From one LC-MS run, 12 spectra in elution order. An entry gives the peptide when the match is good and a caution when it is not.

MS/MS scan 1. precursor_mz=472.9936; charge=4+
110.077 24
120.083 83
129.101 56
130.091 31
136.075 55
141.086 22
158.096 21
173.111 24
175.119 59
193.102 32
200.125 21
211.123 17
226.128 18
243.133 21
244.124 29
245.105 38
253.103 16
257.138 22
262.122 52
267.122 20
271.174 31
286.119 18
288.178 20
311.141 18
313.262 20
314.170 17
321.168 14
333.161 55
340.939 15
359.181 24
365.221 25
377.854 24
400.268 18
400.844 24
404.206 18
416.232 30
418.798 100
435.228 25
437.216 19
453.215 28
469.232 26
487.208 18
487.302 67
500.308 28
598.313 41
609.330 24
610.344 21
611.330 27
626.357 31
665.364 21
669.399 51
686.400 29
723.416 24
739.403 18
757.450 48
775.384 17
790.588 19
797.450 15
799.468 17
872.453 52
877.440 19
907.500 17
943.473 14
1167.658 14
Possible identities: {"FNAAIEAGDKDAAQAQLR": "fairly confident, 90%"}
Theoretical neutral mass: 1887.9439 Da; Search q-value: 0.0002; Observed mass: 1887.945 Da
Fragment annotation:
y1: 175.119
y4: 487.302
y6: 686.400
y7: 757.450
y8: 872.453
b2: 262.122
b3: 333.161
y1-NH3: 158.096
y2-NH3: 271.174
y3-NH3++: 200.125
F immonium: 120.083

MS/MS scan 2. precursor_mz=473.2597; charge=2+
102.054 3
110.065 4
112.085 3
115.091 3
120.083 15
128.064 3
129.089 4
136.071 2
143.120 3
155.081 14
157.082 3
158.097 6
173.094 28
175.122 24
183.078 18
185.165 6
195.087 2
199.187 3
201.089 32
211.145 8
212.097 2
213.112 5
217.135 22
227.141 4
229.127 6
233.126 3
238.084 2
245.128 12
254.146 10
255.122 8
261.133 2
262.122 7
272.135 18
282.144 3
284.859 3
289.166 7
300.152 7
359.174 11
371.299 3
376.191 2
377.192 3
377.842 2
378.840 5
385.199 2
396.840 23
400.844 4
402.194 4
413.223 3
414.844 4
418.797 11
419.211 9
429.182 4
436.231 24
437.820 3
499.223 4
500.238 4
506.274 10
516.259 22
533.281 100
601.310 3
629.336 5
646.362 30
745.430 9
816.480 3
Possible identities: {"EAVLPFNR": "confident, 99%"}
Theoretical neutral mass: 944.5080 Da; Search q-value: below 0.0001; Observed mass: 944.505 Da
Fragment annotation:
y1: 175.122
y2: 289.166
y3: 436.231
y4: 533.281
y5: 646.362
y6: 745.430
y7: 816.480
b2: 201.089
b3: 300.152
y2-NH3: 272.135
y3-NH3: 419.211
y4-NH3: 516.259
y5-NH3: 629.336
b2-H2O: 183.078
b3-H2O: 282.144
a1: 102.054
a2: 173.094
internal-LP: 211.145
internal-PF-CO: 217.135
internal-PF: 245.128
internal-PFN: 359.174
F immonium: 120.083

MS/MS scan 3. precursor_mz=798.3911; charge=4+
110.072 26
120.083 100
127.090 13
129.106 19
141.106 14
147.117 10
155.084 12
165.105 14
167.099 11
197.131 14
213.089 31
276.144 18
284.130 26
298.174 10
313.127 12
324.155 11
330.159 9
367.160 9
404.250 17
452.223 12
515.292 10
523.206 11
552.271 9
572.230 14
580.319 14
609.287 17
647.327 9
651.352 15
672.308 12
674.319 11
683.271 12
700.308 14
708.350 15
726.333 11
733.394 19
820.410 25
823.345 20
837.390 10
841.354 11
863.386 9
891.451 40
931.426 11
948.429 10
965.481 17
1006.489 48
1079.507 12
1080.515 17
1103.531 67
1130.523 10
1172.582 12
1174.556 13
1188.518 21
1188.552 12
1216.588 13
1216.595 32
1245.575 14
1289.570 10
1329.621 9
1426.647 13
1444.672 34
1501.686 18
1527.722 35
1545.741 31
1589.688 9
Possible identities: {"KAGPPEAGQENHLDTPVFQAPDASSNQSAVK": "fairly confident, 90%"}
Theoretical neutral mass: 3189.5327 Da; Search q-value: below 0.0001; Observed mass: 3189.535 Da
Fragment annotation:
y4: 404.250
y7: 733.394
y8: 820.410
y9: 891.451
y10: 1006.489
y11: 1103.531
y11++: 552.271
y12: 1174.556
b6: 580.319
b7: 651.352
b10: 965.481
b11: 1079.507
b12: 1216.588
b14: 1444.672
b15: 1545.741
y5-NH3: 515.292
b10-NH3: 948.429
b14-H2O: 1426.647
b15-H2O: 1527.722
internal-PV: 197.131
internal-PD: 213.089
internal-TPV: 298.174
internal-PPE: 324.155
internal-PDASSN: 572.230
H immonium: 110.072
F immonium: 120.083

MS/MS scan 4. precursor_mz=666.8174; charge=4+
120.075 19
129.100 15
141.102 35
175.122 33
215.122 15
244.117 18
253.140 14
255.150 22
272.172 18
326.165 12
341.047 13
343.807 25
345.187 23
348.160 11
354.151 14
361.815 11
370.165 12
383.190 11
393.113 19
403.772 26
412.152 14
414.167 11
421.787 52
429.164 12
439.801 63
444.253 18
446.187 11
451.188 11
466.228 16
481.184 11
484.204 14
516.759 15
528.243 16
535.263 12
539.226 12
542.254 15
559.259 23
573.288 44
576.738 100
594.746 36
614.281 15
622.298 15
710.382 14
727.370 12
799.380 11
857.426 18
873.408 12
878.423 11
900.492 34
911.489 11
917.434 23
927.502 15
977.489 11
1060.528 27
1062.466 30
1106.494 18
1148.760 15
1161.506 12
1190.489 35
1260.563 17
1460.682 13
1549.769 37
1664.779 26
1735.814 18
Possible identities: {"ITTNEMAAPADSYGARDEVVEATPR": "fairly confident, 90%"}
Theoretical neutral mass: 2663.2497 Da; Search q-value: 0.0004; Observed mass: 2663.240 Da
Fragment annotation:
y1: 175.122
y2: 272.172
y4: 444.253
y5: 573.288
y8: 900.492
y14: 1549.769
y15: 1664.779
y16: 1735.814
y2-NH3: 255.150
b5-NH3: 542.254
internal-TTNE: 446.187

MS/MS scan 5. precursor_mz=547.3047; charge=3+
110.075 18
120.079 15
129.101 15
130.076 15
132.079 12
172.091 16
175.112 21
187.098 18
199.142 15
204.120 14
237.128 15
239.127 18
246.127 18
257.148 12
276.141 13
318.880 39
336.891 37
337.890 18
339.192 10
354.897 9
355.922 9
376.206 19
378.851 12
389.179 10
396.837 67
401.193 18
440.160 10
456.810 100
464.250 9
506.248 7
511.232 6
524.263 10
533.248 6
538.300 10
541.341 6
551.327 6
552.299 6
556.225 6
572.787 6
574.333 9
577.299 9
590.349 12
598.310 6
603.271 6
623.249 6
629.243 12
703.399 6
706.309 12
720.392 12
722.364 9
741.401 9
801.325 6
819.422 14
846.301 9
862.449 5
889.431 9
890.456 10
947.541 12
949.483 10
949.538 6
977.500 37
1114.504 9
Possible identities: {"LIVVTHSALESDLSR": "fairly confident, 90%"}
Theoretical neutral mass: 1638.8941 Da; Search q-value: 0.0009; Observed mass: 1638.892 Da
Fragment annotation:
y5: 577.299
y7: 819.422
y8: 890.456
y9: 977.500

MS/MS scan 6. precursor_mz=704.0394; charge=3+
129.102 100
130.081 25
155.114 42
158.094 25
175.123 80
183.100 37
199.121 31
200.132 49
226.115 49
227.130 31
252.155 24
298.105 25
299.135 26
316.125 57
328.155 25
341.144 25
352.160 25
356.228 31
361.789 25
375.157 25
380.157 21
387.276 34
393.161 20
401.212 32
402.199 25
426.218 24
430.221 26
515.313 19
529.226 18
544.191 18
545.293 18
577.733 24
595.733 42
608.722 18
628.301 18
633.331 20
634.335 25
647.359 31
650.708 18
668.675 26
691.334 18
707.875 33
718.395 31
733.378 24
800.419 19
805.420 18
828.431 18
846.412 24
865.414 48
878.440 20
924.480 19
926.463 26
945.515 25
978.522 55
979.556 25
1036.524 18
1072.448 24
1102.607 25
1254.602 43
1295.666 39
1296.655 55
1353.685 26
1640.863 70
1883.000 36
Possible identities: {"NLKNPETPDRNLAMELVR": "fairly confident, 90%"}
Theoretical neutral mass: 2109.1001 Da; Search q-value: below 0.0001; Observed mass: 2109.096 Da
Fragment annotation:
y1: 175.123
y3: 387.276
y5: 647.359
y6: 718.395
y8: 945.515
y12++: 707.875
y14: 1640.863
y16: 1883.000
b3: 356.228
y1-NH3: 158.094
y11-H2O: 1295.666
y11-NH3: 1296.655
b4-NH3++: 227.130
internal-PET: 328.155

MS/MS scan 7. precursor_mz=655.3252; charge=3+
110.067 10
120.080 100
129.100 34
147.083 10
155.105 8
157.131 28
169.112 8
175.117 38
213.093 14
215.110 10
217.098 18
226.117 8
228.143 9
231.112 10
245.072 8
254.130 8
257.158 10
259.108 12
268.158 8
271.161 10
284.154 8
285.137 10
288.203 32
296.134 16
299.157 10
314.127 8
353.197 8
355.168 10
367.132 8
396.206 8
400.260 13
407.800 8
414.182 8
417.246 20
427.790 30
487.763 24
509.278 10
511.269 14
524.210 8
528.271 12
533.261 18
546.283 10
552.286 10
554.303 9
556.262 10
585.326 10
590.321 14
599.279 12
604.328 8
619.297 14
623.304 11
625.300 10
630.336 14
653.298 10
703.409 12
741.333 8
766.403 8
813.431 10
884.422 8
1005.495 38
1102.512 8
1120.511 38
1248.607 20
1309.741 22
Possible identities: {"GVFPDTVKDGSEISDELR": "fairly confident, 90%"}
Theoretical neutral mass: 1962.9535 Da; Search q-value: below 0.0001; Observed mass: 1962.954 Da
Fragment annotation:
y1: 175.117
y2: 288.203
y3: 417.246
y10: 1120.511
y11: 1248.607
b6-H2O: 599.279
a2: 129.100
F immonium: 120.080

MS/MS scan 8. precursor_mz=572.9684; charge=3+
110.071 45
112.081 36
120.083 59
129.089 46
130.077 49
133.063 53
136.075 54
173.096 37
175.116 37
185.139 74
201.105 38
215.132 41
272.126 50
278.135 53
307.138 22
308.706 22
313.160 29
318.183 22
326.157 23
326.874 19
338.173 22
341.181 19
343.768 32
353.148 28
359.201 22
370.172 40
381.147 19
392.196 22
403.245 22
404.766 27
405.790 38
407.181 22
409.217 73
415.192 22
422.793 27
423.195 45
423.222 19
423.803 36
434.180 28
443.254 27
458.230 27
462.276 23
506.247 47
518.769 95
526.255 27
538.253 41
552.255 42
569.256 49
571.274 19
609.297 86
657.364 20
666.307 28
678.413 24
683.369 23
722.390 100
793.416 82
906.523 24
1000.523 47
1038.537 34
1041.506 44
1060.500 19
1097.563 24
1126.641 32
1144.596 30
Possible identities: {"LEPNTGAQLALAEAYR": "fairly confident, 90%"}
Theoretical neutral mass: 1715.8842 Da; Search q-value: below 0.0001; Observed mass: 1715.883 Da
Fragment annotation:
y1: 175.116
y3: 409.217
y4: 538.253
y5: 609.297
y6: 722.390
y7: 793.416
y3-NH3: 392.196
y11-H2O: 1144.596
b7-NH3: 666.307
internal-PNTG: 370.172
Y immonium: 136.075

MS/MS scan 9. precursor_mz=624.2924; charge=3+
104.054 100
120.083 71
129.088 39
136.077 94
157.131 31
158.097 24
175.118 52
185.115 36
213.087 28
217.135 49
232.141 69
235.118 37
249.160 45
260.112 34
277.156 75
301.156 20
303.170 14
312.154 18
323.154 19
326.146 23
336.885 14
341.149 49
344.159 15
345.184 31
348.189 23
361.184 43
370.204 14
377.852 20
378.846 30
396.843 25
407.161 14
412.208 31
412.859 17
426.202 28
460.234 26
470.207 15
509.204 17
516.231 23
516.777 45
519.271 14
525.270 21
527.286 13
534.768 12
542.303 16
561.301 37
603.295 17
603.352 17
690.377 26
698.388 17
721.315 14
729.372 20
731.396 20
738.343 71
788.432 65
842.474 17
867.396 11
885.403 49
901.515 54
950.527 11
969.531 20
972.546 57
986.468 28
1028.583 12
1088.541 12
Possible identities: {"AGMIAPDQTTFDYVEGR": "fairly confident, 90%"}
Theoretical neutral mass: 1869.8567 Da; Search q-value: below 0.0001; Observed mass: 1869.855 Da
Fragment annotation:
y1: 175.118
y2: 232.141
y3: 361.184
y6: 738.343
b3: 260.112
b9: 885.403
b10: 986.468
y3-NH3: 344.159
y6-NH3: 721.315
b9-H2O: 867.396
internal-PDQ: 341.149
M immonium: 104.054
F immonium: 120.083
Y immonium: 136.077

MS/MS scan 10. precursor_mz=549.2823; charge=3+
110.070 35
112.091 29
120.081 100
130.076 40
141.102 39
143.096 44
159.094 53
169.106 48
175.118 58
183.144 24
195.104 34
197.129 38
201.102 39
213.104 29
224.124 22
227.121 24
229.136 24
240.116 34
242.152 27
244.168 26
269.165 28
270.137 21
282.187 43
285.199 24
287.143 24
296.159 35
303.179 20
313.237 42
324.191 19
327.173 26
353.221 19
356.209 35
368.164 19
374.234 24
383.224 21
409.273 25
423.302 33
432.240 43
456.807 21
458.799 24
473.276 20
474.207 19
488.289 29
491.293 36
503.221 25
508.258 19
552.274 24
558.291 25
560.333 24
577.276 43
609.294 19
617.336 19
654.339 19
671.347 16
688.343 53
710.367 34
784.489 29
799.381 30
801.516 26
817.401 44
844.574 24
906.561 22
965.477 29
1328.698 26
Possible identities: {"LASEPALFEQQWAR": "fairly confident, 90%"}
Theoretical neutral mass: 1644.8260 Da; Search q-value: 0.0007; Observed mass: 1644.825 Da
Fragment annotation:
y1: 175.118
y3: 432.240
y5: 688.343
y6: 817.401
y6-H2O: 799.381
a3: 244.168
internal-PALFE: 558.291
F immonium: 120.081
W immonium: 159.094

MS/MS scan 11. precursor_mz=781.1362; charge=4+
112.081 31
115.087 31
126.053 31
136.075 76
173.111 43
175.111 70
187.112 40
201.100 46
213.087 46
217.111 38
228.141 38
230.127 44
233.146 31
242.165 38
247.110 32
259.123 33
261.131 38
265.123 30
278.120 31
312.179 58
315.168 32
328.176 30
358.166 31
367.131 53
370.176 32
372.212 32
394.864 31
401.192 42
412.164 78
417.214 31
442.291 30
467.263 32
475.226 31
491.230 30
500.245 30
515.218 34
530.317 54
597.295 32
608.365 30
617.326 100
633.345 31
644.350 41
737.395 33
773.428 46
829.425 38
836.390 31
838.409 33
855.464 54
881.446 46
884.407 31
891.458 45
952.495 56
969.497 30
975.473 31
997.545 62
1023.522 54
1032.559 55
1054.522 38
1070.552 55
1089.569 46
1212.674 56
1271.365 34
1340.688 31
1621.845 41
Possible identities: {"ESPSAQRETLIQNGEVDMIAATYSINAGR": "tentative, 60%"}
Observed mass: 3120.516 Da
Fragment annotation:
y4: 417.214
y6: 617.326
y8: 881.446
y9: 952.495
y10: 1023.522
b12: 1340.688
b7-NH3++: 370.176
Y immonium: 136.075

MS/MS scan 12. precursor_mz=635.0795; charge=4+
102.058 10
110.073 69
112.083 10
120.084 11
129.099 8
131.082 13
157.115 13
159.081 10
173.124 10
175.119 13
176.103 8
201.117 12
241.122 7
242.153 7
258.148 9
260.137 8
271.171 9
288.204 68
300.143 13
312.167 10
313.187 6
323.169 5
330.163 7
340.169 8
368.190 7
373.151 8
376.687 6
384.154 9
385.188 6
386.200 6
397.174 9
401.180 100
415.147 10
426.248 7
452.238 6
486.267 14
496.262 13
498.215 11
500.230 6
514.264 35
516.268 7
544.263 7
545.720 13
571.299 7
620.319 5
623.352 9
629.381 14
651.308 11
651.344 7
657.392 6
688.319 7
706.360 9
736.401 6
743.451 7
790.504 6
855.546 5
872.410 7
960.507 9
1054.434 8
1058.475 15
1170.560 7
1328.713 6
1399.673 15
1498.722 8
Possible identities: {"REDIHTVGELAERAESDLLDIR": "fairly confident, 90%"}
Theoretical neutral mass: 2536.2881 Da; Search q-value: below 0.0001; Observed mass: 2536.289 Da
Fragment annotation:
y1: 175.119
y2: 288.204
y8: 960.507
y9++: 516.268
b3: 401.180
b4: 514.264
b6++: 376.687
y3-NH3: 386.200
b3-NH3: 384.154
a4: 486.267
internal-TVG: 258.148
H immonium: 110.073

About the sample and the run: The sample derives from Corynebacterium glutamicum ATCC 13032. Experimental condition: strain: ATCC 13032; genotype: wild type; material: cells; medium: glucose minimal medium; time: late exponential phase; treatment: regular iron; dose: 36 µM iron. The protease here was trypsin. Acquisition was done on TripleTOF 6600.